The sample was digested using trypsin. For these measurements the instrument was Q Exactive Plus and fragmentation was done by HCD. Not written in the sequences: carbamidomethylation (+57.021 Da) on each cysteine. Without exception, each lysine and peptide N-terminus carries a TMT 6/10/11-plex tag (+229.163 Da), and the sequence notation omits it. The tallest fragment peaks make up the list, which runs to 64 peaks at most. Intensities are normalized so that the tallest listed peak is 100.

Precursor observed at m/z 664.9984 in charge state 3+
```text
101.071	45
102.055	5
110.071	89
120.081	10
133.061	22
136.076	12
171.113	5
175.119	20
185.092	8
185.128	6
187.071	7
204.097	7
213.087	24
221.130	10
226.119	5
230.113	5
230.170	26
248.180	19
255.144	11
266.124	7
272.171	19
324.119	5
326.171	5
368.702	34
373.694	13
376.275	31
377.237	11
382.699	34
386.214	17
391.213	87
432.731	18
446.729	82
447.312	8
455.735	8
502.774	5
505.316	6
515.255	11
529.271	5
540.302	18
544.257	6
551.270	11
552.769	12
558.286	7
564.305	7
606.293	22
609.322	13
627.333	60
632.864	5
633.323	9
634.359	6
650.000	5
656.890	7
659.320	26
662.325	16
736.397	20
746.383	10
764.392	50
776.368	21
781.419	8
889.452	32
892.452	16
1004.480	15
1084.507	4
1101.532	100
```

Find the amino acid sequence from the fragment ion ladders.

For the precursor at m/z 664.9984 in charge state 3+, the neutral mass is 1991.973 Da.

The y ladder begins at 19.018 (water plus a proton) and is read from the C-terminus:
y1 175.119: +156.101 = R
y2 272.171: +97.052 = P
y3 386.214: +114.043 = N
y4 515.255: +129.041 = E
y5 662.325: +147.070 = F
y6 776.368: +114.043 = N
y7 889.452: +113.084 = L/I
y8 1004.480: +115.028 = D
y9 1101.532: +97.052 = P
From the end of the y ladder to the whole peptide (MH+): 891.45 = a gap, left open

b ions in order from the N-terminus, measured from a proton (1.007):
b1 377.237: +376.230 = F with the terminal +229.16
b2 540.302: +163.065 = Y
b3 627.333: +87.031 = S
b4 764.392: +137.059 = H
b5 892.452: +128.060 = Q

Peptide match FYSHQPDLNFENPR; calc. mass 1991.969 Da. The steps do not tell L from I, so the letters chosen there are not shown by the ladders.

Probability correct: 99%
Ion assignments:
immonium Q 101.07
immonium E 102.06
immonium H 110.07
immonium F 120.08
immonium Y 136.08
y1 175.12
internal-PD-CO 185.09
internal-PD 213.09
internal-QP 226.12
tag ion 230.17
y2-NH3 255.14
internal-HQ 266.12
y2 272.17
internal-PDL 326.17
b4-H2O^2+ 373.69
b1 377.24
b4^2+ 382.70
y3 386.21
b5^2+ 446.73
y4 515.26
b2 540.30
b7-NH3^2+ 544.26
y9^2+ 551.27
b7^2+ 552.77
y10-H2O^2+ 606.29
b3 627.33
p-NH3^3+ 659.32
y5 662.33
a4 736.40
b4-H2O 746.38
b4 764.39
y6 776.37
y7 889.45
b5 892.45
y8 1004.48
y9-NH3 1084.51
y9 1101.53